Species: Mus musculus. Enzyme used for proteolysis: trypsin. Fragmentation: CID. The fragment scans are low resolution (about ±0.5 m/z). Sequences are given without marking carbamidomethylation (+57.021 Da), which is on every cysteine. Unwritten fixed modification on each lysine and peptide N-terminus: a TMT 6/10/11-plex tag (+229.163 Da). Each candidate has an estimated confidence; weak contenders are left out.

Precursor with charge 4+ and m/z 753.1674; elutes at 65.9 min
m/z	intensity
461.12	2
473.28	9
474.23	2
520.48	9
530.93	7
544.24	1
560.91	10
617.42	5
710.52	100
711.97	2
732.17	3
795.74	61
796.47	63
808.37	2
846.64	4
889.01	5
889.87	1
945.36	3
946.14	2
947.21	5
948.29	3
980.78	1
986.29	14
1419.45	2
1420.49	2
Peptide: SAYEAGIQALKPPDAPGPDEAPK (confidence 0.90)
Mods: only the fixed ones; Matched intensity: 71%; Backbone bonds with an ion: 7 of 22; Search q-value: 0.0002; Protein: Neurabin-2 (Ppp1r9b, Q6R891); Location: 21-43; Organism: Mus musculus; Measured neutral mass: 3008.640 Da; Order not fixed by the main ion series: S1-G6, I7-A9, P12-A15, P16-E20, P22-K23
Ions assigned: 473.28: y2; 544.24: y3; 520.48: y8(2+); 1419.45: y12; 710.52: y12(2+); 889.01: y13(2+); 945.36: y14(2+); 808.37: b6; 560.91: b9(2+); 617.42: b10(2+); 795.74: b11(2+); 986.29: b15(2+); 474.23: y2 iso1; 1420.49: y12 iso1